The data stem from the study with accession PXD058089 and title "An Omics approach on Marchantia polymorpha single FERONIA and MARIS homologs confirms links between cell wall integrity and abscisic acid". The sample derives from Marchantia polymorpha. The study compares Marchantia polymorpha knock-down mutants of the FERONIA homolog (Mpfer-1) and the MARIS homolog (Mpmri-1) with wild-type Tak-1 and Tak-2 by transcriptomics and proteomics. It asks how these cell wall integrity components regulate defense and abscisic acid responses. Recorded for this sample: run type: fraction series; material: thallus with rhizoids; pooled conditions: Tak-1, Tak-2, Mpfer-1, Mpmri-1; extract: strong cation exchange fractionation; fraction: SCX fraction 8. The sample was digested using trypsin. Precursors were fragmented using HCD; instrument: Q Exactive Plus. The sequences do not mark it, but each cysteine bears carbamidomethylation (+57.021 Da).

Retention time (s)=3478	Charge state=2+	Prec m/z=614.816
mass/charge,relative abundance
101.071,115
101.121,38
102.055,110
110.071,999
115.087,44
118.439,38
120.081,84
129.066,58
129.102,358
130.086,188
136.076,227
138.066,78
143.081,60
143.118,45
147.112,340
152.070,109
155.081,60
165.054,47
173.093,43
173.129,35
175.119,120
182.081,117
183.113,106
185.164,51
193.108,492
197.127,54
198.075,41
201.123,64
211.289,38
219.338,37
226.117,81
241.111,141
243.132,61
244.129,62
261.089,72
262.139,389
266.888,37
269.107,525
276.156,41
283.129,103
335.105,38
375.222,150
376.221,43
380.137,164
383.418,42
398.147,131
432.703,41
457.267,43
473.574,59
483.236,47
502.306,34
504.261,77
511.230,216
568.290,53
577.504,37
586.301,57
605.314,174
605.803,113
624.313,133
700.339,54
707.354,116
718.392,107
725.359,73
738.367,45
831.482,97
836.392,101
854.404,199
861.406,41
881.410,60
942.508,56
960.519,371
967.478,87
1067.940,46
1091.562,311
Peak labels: {"imm(E)": 102.055, "imm(H)": 110.071, "y1-H2O": 129.102, "y1-NH3": 130.086, "y1": 147.112, "a2": 241.111, "internal EI": 243.132, "y2-H2O": 244.129, "internal ME": 261.089, "y2": 262.139, "b2": 269.107, "y3": 375.222, "b3-H2O": 380.137, "b3": 398.147, "internal EIIT": 457.267, "a4": 483.236, "y4": 504.261, "b4": 511.230, "y5": 605.314, "parent-H2O++": 605.803, "b5": 624.313, "b6-H2O": 707.354, "y6": 718.392, "b6": 725.359, "y7": 831.482, "b7-H2O": 836.392, "b7": 854.404, "y8-H2O": 942.508, "y8": 960.519, "b8": 967.478, "y9": 1091.562}
Best candidate: HMEIITEIDK (confidence 0.99)
Mods: none
Share of listed intensity explained: 66%
Bonds covered: 9 of 9
Source protein: Alpha-1,4 glucan phosphorylase (AXG93_1335s1250, A0A176W7D3)
Protein's organism: Marchantia polymorpha
Residues the ladder does not order: none